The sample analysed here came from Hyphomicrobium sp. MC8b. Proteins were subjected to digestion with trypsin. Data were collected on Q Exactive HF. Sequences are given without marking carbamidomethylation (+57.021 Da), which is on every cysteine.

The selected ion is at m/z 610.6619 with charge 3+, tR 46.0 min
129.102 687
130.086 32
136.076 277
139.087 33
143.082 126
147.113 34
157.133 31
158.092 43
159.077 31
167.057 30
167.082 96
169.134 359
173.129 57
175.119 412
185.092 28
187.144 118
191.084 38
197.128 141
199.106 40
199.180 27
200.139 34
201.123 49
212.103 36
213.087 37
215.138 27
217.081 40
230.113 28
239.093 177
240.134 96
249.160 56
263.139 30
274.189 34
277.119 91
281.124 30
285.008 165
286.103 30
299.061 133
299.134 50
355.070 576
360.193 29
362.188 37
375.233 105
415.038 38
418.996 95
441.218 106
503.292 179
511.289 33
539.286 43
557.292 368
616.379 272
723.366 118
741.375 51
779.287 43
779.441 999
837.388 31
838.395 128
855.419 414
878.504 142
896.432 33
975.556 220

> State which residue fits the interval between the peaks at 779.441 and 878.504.
The distance between the peaks is 99.063, which fits the residue mass of valine (V), 99.068.

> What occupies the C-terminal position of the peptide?
Arginine, written R.

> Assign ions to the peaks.
175.119 (y1 +R) | 274.189 (y2 +V) | 375.233 (y3 +T) | 503.292 (y4 +Q) | 616.379 (y5 +L) | 779.441 (y6 +Y) | 878.504 (y7 +V) | 975.556 (y8 +P) | 557.292 (b5) | 741.375 (b7 +PS) | 855.419 (b8 +N) | 158.092 (y1-NH3) | 539.286 (b5-H2O) | 723.366 (b7-H2O) | 362.188 (b7-H2O 2+) | 838.395 (b8-NH3) | 167.082 (internal PS-H2O) | 169.134 (internal PV-CO) | 173.129 (internal TV-CO) | 185.092 (internal PS) | 197.128 (internal PV) | 201.123 (internal TV) | 212.103 (internal NP) | 213.087 (internal DP) | 230.113 (internal QT) | 263.139 (internal VY) | 281.124 (internal PSN-H2O) | 299.134 (internal PSN) | 360.193 (internal PVY) | 136.076 (Imm-Y)

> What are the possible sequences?
- KIEADPSNPVYLQTVR (prob. 0.99)

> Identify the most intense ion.
Ion: y6. m/z: 779.441. Corresponds to the last 6 residues (YLQTVR), charge 1+.